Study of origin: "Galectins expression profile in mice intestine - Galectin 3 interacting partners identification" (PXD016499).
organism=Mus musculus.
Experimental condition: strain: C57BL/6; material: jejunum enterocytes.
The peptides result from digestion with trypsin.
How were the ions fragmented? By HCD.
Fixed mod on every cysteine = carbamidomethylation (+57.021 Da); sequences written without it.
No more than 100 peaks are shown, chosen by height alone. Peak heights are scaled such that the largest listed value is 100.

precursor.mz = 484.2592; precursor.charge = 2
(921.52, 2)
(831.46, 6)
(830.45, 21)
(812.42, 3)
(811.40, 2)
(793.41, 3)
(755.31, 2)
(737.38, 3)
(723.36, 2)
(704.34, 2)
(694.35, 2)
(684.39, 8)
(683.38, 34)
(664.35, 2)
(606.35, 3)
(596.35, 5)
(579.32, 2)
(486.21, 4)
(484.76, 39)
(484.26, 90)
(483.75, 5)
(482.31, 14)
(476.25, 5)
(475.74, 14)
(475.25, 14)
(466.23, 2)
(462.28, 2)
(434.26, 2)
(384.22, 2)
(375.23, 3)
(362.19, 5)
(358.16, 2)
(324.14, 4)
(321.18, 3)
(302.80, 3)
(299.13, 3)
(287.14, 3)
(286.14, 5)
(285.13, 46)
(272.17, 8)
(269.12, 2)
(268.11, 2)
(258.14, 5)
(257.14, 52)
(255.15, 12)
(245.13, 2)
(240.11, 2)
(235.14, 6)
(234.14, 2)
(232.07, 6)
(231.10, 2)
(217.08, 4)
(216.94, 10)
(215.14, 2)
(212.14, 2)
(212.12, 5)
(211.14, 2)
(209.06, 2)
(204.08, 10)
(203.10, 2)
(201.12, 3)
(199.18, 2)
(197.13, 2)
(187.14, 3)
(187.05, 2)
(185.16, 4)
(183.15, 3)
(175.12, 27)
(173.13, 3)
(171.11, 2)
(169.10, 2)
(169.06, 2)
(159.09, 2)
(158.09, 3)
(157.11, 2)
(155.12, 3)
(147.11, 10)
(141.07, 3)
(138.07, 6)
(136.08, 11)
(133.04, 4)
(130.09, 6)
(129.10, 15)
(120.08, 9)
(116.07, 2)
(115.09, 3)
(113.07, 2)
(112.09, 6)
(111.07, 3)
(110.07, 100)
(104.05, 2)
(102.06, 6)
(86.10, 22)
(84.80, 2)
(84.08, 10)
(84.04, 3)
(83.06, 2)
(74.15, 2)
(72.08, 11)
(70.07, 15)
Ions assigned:
110.07  imm(H)
484.26  precursor++
257.14  a2
285.13  b2
484.76  precursor++ isotope
683.38  y6
175.12  y1
86.10  imm(L/I)
830.45  y7
70.07  imm(P)
482.31  y4
475.25  precursor-H2O++
475.74  precursor-NH3++
255.15  y2-NH3
120.08  imm(F)
684.39  y6 isotope
272.17  y2
831.46  y7 isotope
112.09  imm(R-NH3)
286.14  b2 isotope
258.14  a2 isotope
596.35  y5
476.25  precursor-NH3++ isotope
486.21  b4
111.07  imm(H) isotope
158.09  y1-NH3
299.13  SNP internal
183.15  PI-CO internal
157.11  y1-H2O
579.32  y5-NH3
211.14  PI internal
Best candidate: HFSNPIPR
How sure: 99%
Mods: none
Calculated monoisotopic mass: 966.5035 Da
Error: +0.3 ppm
Bond coverage: 6 of 7
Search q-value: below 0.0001
Protein match: Peroxisomal 2,4-dienoyl-CoA reductase [(3E)-enoyl-CoA-producing] (Decr2, Q9WV68)
Protein positions: 231-238
Organism: Mus musculus